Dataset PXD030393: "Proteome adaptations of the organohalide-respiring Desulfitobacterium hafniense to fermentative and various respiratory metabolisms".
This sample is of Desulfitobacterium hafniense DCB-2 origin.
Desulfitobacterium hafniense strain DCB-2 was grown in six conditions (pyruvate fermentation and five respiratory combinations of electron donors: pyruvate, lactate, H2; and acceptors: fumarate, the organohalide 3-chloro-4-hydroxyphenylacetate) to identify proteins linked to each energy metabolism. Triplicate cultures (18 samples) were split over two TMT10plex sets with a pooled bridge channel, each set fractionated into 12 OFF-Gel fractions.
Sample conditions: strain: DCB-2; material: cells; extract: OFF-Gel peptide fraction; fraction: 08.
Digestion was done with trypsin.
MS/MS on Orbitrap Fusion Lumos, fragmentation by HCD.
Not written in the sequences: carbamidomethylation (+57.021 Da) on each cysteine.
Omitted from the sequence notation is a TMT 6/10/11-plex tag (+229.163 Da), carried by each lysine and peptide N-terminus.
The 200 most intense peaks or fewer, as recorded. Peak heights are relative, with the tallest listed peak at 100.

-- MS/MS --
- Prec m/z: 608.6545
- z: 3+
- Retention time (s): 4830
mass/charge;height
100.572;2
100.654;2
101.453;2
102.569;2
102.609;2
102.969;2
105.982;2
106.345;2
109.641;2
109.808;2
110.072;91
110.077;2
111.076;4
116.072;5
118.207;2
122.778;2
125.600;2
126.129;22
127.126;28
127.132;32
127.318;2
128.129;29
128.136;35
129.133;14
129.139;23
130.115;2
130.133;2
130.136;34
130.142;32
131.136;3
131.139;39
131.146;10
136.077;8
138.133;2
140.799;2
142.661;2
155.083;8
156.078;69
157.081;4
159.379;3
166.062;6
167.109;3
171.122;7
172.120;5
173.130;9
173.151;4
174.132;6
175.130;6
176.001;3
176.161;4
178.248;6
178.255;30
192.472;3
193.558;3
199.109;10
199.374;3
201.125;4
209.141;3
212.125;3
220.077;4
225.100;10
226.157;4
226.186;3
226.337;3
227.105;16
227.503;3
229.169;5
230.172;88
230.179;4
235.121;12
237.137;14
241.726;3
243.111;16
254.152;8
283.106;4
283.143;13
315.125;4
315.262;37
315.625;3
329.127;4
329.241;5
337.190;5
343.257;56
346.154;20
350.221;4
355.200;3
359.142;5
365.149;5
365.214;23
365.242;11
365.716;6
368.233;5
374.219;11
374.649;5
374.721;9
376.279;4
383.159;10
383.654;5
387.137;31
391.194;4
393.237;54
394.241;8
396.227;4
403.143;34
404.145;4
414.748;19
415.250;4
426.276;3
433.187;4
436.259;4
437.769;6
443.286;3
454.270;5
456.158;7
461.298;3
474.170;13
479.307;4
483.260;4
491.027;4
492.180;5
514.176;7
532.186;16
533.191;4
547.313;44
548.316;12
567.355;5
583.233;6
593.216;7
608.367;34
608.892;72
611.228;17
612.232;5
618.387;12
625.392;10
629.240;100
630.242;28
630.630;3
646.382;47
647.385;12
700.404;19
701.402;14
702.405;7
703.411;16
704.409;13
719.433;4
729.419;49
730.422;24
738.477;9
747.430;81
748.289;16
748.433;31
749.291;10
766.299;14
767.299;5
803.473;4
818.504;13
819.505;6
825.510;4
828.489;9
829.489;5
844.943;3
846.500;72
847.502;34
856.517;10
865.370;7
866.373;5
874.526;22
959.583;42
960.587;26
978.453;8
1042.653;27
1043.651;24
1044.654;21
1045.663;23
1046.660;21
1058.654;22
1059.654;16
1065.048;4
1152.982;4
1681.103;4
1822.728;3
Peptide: YPGVTVIVHPECSH
ID confidence: very high
Modified residues: only the fixed ones; Elemental formula: C79[13C]4H127N20[15N]O23S; Mass error: +9.7 ppm; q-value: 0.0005; Protein match: Quinolinate synthase (nadA, B8FY93); Species: Desulfitobacterium hafniense; Cleavage: one end was not made by the enzyme; Residues the ladder does not order: P2-G3
Peaks accounted for: 156.08 (y1) | 243.11 (y2) | 403.14 (y3) | 532.19 (y4) | 629.24 (y5) | 315.13 (y5 2+) | 766.30 (y6) | 383.65 (y6 2+) | 865.37 (y7) | 433.19 (y7 2+) | 978.45 (y8) | 393.24 (b1) | 547.31 (b3) | 646.38 (b4) | 747.43 (b5) | 846.50 (b6) | 959.58 (b7) | 1058.65 (b8) | 225.10 (y2-H2O) | 514.18 (y4-H2O) | 611.23 (y5-H2O) | 748.29 (y6-H2O) | 374.65 (y6-H2O 2+) | 729.42 (b5-H2O) | 828.49 (b6-H2O) | 365.24 (a1) | 618.39 (a4) | 719.43 (a5) | 818.50 (a6) | 155.08 (int. PG) | 173.13 (int. VT-CO) | 199.11 (int. PE-CO) | 201.13 (int. VT) | 209.14 (int. VH-CO) | 227.11 (int. PE) | 235.12 (int. HP) | 237.14 (int. VH) | 254.15 (int. PGV) | 350.22 (int. IVH) | 355.20 (int. PGVT) | 387.14 (int. PEC) | 454.27 (int. PGVTV) | 474.17 (int. PECS) | 567.36 (int. PGVTVI) | 110.07 (imm H) | 136.08 (imm Y) | 230.17 (intact tag) | 126.13 (tag reporter) | 127.13 (tag reporter) | 127.13 (tag reporter) | 128.13 (tag reporter) | 128.14 (tag reporter) | 129.13 (tag reporter) | 129.14 (tag reporter) | 130.13 (tag reporter) | 130.14 (tag reporter) | 130.14 (tag reporter) | 131.14 (tag reporter) | 131.14 (tag reporter) | 131.15 (tag reporter) | 111.08 (imm H iso1) | 157.08 (y1 iso1) | 394.24 (b1 iso1) | 404.15 (y3 iso1) | 533.19 (y4 iso1) | 548.32 (b3 iso1) | 612.23 (y5-H2O iso1) | 630.24 (y5 iso1) | 647.39 (b4 iso1) | 730.42 (b5-H2O iso1) | 748.43 (b5 iso1) | 749.29 (y6-H2O iso1) | 767.30 (y6 iso1) | 819.51 (a6 iso1) | 829.49 (b6-H2O iso1) | 847.50 (b6 iso1) | 866.37 (y7 iso1) | 960.59 (b7 iso1) | 1059.65 (b8 iso1)